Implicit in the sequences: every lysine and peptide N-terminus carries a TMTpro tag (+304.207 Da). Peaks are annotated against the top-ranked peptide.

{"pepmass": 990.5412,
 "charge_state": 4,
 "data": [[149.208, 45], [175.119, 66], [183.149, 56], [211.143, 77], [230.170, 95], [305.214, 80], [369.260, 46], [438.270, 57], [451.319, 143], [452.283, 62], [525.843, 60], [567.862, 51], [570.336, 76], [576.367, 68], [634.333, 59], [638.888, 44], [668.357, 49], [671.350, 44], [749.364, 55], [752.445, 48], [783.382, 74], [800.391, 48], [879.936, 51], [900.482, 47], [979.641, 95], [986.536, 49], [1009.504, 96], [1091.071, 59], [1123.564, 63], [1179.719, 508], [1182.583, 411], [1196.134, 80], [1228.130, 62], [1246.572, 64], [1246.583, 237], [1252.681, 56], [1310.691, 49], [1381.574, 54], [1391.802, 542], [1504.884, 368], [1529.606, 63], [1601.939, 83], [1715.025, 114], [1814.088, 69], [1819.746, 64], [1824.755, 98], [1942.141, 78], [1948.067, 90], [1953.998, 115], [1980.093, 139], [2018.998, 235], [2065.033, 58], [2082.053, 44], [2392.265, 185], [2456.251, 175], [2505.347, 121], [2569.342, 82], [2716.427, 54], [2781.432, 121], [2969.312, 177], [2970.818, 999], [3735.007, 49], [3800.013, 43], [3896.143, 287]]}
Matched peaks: {"175.119": "y1", "305.214": "whole tag", "369.260": "b1 2+", "438.270": "internal PLVQ", "525.843": "b4 2+", "570.336": "y6-CH4SO", "634.333": "y6", "638.888": "b6 2+", "749.364": "y7", "800.391": "y8-CH4SO", "979.641": "b3", "1009.504": "y18 2+", "1179.719": "b5", "1182.583": "y11-CH4SO", "1196.134": "y22-CH4SO 2+", "1228.130": "y22 2+", "1246.583": "y11", "1391.802": "b7", "1504.884": "b8", "1601.939": "b9", "1715.025": "b10", "1814.088": "b11", "1942.141": "b12", "1953.998": "y18-CH4SO", "2082.053": "y19-CH4SO", "2716.427": "y25-CH4SO"}
Candidate: KLEAEPDLPLVQPVFITVDPERDDVAAM(+15.99)AR
Chance of being right: 99%
Other possibilities: none
Modified residues: oxidation on M28; Elemental formula: C164[13C]14H290N40[15N]4O54S; Error: -0.4 ppm; Matched intensity: 45%; Bond coverage: 15 of 29; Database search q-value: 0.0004; Protein: Protein SCO2 homolog, mitochondrial (Sco2, Q8VCL2); Position in protein: 139-168; Measured neutral mass: 3958.136 Da; Residues whose order the peaks leave open: L2-E3, P13-D19, P20-D23, V25-A29

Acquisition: The sample comes from Mus musculus. Sample conditions: strain: C57BL/6J; genotype: wild type; mixed in run: ages 6, 15, 24 and 30 months. The digest was prepared with trypsin. Acquired on Orbitrap Fusion Lumos.